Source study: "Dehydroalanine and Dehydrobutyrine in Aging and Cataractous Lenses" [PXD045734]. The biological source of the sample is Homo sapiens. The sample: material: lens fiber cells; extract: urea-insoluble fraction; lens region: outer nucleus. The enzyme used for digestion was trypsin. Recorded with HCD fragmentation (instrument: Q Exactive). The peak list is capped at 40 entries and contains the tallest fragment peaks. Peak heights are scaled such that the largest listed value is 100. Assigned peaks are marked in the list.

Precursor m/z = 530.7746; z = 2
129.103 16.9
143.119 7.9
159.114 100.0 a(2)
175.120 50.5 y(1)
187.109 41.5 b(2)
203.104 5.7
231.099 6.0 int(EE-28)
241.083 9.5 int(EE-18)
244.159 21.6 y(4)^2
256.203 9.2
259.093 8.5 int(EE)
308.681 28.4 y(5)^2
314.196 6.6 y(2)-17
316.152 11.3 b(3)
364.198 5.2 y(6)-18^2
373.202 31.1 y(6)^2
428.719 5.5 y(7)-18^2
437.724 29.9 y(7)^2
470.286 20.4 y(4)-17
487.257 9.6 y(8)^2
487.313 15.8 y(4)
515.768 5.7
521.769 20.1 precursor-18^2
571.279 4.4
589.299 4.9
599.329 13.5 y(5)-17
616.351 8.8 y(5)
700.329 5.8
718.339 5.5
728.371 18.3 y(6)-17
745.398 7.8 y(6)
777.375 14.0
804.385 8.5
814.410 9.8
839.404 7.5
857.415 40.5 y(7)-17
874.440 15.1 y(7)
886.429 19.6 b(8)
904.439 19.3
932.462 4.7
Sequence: SVEEEGVRR
Conf.: 99%
PTMs: none
Monoisotopic mass: 1059.5309 Da
Precursor error: +3.5 ppm
Explained intensity: 81%
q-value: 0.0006
Taxon: Homo sapiens